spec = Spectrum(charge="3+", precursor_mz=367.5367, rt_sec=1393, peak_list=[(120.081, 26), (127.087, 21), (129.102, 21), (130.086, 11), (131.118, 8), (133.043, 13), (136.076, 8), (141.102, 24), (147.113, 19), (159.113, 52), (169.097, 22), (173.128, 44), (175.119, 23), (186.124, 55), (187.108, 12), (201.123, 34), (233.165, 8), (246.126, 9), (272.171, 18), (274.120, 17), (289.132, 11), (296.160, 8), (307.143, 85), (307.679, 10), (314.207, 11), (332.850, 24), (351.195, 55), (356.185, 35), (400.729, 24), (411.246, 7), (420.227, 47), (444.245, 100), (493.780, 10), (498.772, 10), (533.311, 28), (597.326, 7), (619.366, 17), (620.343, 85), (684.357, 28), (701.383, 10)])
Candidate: NVSVSWRPR
Probability correct: 0.99
Runners-up: -
Modifications: none
Calculated monoisotopic mass: 1099.5887 Da
Mass error: -0.4 ppm
Matched intensity: 33%
Bonds covered: 7 of 8
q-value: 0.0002
Protein match: Protein KTI12 homolog (KTI12, Q96EK9)
Protein positions: 129-137
Measured neutral mass: 1099.588 Da
Ions assigned: 175.119 = y1 +R | 272.171 = y2 +P | 307.679 = y4^2 +WR | 701.383 = y5 +S | 351.195 = y5^2 | 400.729 = y6^2 +V | 444.245 = y7^2 +S | 493.780 = y8^2 +V | 411.246 = y3-NH3 | 597.326 = y4-NH3 | 684.357 = y5-NH3 | 186.124 = a2

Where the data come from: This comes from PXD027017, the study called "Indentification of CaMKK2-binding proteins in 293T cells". The origin of the sample is Homo sapiens. Recorded for this sample: strain: HEK293T; material: cells; genotype: overexpression of Flag-CaMKK2; treatment: pull-down with bait Flag-CaMKK2; extract: anti-Flag immunoprecipitate. The digesting enzyme was trypsin. Peptides were fragmented with HCD and the spectra were recorded on Q Exactive.